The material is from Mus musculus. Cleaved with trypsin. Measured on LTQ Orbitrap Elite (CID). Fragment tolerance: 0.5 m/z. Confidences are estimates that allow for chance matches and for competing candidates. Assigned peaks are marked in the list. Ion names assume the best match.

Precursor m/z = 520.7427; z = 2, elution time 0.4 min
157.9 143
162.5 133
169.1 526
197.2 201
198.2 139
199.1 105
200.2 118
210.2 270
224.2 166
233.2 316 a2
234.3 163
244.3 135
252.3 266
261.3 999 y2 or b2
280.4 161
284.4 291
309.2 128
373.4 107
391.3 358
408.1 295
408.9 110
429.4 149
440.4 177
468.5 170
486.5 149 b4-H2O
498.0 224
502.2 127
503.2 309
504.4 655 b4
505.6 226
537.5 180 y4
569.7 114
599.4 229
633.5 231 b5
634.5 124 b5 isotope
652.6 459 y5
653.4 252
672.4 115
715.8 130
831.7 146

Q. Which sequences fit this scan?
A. M[+15.9949]LKDEM[+15.9949]NK
ID confidence: probable

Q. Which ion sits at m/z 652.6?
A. The peak at m/z 652.6 is y5: the last 5 residues (DEMNK), charge 1+.

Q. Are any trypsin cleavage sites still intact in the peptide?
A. Cleavage did not occur after K3; the total is 1.

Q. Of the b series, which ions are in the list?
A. b4 and b5.